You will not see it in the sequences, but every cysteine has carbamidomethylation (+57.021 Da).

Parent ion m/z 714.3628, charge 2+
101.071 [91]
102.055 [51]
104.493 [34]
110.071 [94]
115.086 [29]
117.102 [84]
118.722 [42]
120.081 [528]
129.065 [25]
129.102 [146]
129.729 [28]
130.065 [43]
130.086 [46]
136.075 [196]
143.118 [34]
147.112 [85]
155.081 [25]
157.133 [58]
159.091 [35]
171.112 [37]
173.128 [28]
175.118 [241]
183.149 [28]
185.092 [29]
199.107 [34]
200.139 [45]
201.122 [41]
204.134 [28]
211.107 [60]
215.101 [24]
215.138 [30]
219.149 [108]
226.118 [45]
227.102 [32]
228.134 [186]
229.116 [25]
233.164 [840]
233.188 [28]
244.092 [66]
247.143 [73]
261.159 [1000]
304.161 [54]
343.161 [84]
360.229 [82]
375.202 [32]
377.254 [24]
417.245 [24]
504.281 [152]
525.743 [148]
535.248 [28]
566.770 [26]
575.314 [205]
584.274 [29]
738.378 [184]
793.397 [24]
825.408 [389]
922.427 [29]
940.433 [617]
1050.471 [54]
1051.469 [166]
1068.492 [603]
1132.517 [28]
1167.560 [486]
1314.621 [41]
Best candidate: LFVQDSYASLER
Confidence: almost certain
Not ruled out: none
Modifications: none | Theoretical neutral mass: 1426.7092 Da | Error: +1.3 ppm | Intensity explained: 83% | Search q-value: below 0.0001 | Neutral mass: 1426.711 Da | Order not fixed by the main ion series: none
Peak labels:
| m/z | ion |
|---|---|
| 101.071 | imm. Q |
| 102.055 | imm. E |
| 120.081 | imm. F |
| 136.075 | imm. Y |
| 173.128 | int. SL-CO |
| 175.118 | y1 |
| 200.139 | int. VQ-CO |
| 201.122 | int. SL |
| 219.149 | int. FV-CO |
| 228.134 | int. VQ |
| 233.164 | a2 |
| 244.092 | int. QD |
| 247.143 | int. FV |
| 261.159 | b2 |
| 304.161 | y2 |
| 343.161 | int. VQD |
| 360.229 | b3 |
| 375.202 | int. FVQ |
| 417.245 | y3 |
| 504.281 | y4 |
| 525.743 | y9-H2O 2+ |
| 575.314 | y5 |
| 738.378 | y6 |
| 825.408 | y7 |
| 922.427 | y8-H2O |
| 940.433 | y8 |
| 1050.471 | y9-H2O |
| 1051.469 | y9-NH3 |
| 1068.492 | y9 |
| 1167.560 | y10 |
| 1314.621 | y11 |

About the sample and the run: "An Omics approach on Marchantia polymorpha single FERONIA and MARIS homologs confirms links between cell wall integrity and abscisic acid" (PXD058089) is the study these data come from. Organism: Marchantia polymorpha. Experimental condition: run type: fraction series; material: thallus with rhizoids; pooled conditions: Tak-1, Tak-2, Mpfer-1, Mpmri-1; extract: strong cation exchange fractionation; fraction: SCX fraction 8. Proteolysis: trypsin. The fragmentation method was HCD, and the measurements were made on Q Exactive Plus.